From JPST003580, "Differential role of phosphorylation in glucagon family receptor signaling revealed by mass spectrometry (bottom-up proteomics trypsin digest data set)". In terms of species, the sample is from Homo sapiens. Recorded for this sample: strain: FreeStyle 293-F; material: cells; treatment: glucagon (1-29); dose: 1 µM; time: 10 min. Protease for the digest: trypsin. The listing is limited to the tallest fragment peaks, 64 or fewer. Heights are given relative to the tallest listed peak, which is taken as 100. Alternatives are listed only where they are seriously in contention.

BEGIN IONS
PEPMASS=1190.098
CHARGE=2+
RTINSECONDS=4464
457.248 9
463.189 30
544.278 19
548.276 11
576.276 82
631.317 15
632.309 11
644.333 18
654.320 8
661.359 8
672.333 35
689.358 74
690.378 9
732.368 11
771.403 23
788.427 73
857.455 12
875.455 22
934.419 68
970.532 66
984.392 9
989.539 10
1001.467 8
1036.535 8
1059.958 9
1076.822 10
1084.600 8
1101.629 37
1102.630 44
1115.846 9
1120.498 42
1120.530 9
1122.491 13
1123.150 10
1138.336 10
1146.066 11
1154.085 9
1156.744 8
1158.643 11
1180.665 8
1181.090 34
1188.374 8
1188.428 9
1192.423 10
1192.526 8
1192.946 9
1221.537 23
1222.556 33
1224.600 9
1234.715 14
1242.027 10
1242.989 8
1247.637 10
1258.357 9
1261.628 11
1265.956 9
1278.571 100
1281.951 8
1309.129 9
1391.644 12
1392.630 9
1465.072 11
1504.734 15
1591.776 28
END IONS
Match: [+57.0215]-FSGNLLVSLLGTWSDTSSGGPAR
P(correct): 70%
Runners-up: none
Peak identities: y5 at 457.248, y6 at 544.278, y7 at 631.317, y8 at 732.368, y10 at 934.419, y11 at 1120.498, y12 at 1221.537, y13 at 1278.571, y14 at 1391.644, y15 at 1504.734, y16 at 1591.776, b4 at 463.189, b5 at 576.276, b6 at 689.358, b7 at 788.427, b8 at 875.455, b10 at 1101.629, b11 at 1158.643, b6-NH3 at 672.333, b7-NH3 at 771.403, b8-H2O at 857.455, b9-H2O at 970.532, b10-NH3 at 1084.600, precursor-H2O++ at 1181.090, b10 isotope at 1102.630